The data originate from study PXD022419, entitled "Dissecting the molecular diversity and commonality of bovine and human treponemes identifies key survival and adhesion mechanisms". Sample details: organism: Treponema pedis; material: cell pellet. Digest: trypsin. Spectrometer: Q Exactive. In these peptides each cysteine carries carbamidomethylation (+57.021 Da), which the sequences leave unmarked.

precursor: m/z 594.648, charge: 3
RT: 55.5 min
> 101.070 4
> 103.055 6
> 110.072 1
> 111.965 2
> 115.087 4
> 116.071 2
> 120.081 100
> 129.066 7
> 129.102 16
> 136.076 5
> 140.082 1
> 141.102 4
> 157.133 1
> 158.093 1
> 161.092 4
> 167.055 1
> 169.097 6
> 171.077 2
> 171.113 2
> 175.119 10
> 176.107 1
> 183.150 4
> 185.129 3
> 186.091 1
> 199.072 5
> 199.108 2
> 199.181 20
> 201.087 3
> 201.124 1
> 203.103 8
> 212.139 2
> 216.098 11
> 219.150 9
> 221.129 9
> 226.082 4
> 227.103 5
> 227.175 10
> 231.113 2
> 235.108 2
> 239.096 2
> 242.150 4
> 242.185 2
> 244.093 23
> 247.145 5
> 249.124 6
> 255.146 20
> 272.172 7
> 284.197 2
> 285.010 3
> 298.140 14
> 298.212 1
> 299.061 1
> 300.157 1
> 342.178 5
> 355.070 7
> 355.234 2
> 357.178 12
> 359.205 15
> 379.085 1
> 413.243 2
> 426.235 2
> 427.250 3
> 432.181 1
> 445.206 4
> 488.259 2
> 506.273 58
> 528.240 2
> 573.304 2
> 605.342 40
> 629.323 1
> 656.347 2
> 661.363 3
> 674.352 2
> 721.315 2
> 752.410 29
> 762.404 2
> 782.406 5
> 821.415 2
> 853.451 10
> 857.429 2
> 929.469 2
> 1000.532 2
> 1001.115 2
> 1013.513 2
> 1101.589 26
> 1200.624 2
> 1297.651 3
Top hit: NEIKPAEFTFVFSPR, probability 0.99
PTMs: none
Calculated mass: 1780.9148 Da
Explained intensity: 68%
Bonds covered: 11 of 14
Order taken from the database: N1-E2, P5-E7
Labelled peaks:
120.081: imm(F)
141.102: int. PA-CO
158.093: y1-NH3
169.097: int. PA
175.119: y1
201.087: int. AE
216.098: a2
219.150: int. FV-CO
221.129: int. FT-CO
226.082: b2-H2O
231.113: int. FT-H2O
235.108: int. FS
242.185: int. IK
244.093: b2
247.145: int. FV
249.124: int. FT
255.146: y2-NH3
272.172: y2
298.140: int. PAE
342.178: y3-NH3
357.178: b3
359.205: y3
426.235: int. KPAE
445.206: int. PAEF
488.259: y4-H2O
506.273: y4
605.342: y5
752.410: y6
782.406: b7
853.451: y7
929.469: b8
1000.532: y8
1297.651: y11